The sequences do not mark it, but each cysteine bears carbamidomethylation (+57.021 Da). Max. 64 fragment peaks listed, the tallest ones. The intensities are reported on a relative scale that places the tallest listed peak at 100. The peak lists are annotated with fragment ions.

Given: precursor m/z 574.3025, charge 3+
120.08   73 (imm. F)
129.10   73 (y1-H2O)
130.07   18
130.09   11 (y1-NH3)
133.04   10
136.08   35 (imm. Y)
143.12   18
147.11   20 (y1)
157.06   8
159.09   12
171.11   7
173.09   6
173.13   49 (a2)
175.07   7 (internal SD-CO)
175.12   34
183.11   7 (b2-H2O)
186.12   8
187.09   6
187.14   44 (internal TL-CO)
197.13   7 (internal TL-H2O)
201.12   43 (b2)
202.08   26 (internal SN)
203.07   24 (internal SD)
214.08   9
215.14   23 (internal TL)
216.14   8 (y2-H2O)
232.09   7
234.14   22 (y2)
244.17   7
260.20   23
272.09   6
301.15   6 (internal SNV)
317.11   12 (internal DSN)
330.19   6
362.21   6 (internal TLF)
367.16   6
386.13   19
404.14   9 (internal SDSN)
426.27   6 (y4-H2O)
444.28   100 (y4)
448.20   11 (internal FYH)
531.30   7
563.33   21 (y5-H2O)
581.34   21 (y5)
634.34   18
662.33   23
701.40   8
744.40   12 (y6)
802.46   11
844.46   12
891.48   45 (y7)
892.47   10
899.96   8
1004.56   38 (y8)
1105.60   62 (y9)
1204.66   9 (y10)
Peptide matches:
1) ISDSNVTLFYHPLSK	99%
Formula: C79H121N19O24; Calculated monoisotopic mass: 1719.8832 Da; Error: +1.4 ppm; Share of listed intensity explained: 73%; Bond coverage: 10 of 14; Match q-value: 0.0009; Species: Dreissena polymorpha; Neutral mass: 1719.886 Da

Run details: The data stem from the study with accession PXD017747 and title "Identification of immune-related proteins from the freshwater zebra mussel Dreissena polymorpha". The analysed material came from Dreissena polymorpha. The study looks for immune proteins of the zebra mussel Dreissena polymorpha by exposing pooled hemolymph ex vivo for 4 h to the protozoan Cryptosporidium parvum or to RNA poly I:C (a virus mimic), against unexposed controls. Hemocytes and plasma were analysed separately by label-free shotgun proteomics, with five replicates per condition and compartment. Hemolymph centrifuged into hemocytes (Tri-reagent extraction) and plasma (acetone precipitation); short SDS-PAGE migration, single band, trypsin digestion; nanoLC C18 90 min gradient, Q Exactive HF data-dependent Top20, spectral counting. For digestion, trypsin was used. Tandem mass spectra were obtained on Q Exactive HF.